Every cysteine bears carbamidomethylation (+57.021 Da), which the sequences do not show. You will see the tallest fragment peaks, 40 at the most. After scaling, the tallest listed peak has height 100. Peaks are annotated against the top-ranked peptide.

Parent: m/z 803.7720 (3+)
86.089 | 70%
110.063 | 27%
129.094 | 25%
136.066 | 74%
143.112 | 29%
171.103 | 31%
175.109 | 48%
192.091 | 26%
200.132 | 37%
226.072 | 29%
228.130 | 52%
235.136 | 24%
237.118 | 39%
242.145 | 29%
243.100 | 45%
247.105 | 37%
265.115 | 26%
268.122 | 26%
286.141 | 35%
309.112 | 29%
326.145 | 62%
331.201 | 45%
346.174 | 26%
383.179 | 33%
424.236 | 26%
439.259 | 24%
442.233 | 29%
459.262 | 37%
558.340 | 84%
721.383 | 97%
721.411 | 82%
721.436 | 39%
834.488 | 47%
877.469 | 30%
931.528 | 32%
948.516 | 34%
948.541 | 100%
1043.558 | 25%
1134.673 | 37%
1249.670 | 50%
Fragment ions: {"y4": 459.262, "y5": 558.340, "y6": 721.411, "y7": 834.488, "y8": 948.516, "y11": 1249.670, "b2": 265.115, "y4-NH3": 442.233, "b2-H2O": 247.105, "b3-H2O": 346.174, "b10-H2O": 1043.558, "internal AVD": 286.141}
Suggested sequence: YTVNQTIGLAVDSVNIYVQGVR
Reliability: 0.90
Calculated monoisotopic mass: 2408.2700 Da; Matched intensity: 31%; Bonds covered: 7 of 21; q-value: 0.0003; From protein: Uncharacterized protein YloU (yloU, O34318); Residues: 95-116; Taxon: Bacillus subtilis; Measured neutral mass: 2408.294 Da

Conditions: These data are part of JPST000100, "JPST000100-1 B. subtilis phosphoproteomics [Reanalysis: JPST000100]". Source organism: Bacillus subtilis. Sample conditions: extract: phosphopeptide enrichment. Proteolytic enzyme: trypsin. Spectrometer: TripleTOF 5600.